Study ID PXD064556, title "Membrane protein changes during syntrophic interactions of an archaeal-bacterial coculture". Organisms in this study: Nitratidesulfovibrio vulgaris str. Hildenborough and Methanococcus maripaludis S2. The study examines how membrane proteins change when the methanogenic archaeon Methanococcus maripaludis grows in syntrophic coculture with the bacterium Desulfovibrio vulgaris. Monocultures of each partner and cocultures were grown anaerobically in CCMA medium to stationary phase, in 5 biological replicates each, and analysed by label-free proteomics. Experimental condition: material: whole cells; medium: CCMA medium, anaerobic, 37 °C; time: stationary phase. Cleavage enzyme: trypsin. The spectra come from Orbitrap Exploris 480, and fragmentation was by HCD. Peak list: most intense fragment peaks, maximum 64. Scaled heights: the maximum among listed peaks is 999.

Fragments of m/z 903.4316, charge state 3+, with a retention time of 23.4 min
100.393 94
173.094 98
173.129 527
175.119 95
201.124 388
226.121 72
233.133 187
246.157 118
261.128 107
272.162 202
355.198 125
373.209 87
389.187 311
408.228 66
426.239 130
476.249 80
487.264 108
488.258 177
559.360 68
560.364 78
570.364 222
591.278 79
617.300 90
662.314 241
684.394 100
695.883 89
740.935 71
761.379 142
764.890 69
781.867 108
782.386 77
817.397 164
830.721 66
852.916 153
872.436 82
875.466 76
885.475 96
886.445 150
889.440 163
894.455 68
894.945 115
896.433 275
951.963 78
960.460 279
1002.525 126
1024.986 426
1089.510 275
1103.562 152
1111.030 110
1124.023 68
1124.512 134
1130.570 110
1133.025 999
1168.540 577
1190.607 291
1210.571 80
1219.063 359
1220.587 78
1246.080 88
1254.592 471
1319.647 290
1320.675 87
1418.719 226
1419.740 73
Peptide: SIATASEEQSAASEEINRSTEEVNR (confidence 99%)
Theoretical neutral mass: 2707.2533 Da; Bonds covered: 13 of 24; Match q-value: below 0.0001; Protein match: Methyl-accepting chemotaxis protein, putative (DVU_2309, Q729P1); Position in protein: 634-658; Organism: Nitratidesulfovibrio vulgaris; Neutral mass: 2707.273 Da; Residues the ladder does not order: S1-I2, S13-V23
Peaks accounted for: {"175.12": "y1", "781.87": "y13(2+)", "817.40": "y14(2+)", "852.92": "y15(2+)", "896.43": "y16(2+)", "960.46": "y17(2+)", "1024.99": "y18(2+)", "1089.51": "y19(2+)", "1133.03": "y20(2+)", "1168.54": "y21(2+)", "1219.06": "y22(2+)", "1254.59": "y23(2+)", "201.12": "b2", "272.16": "b3", "373.21": "b4", "1210.57": "b23(2+)", "951.96": "y17-17(2+)", "1124.02": "y20-18(2+)", "1124.51": "y20-17(2+)", "1246.08": "y23-17(2+)", "355.20": "b4-18", "426.24": "b5-18", "173.13": "a2", "173.09": "AT internal"}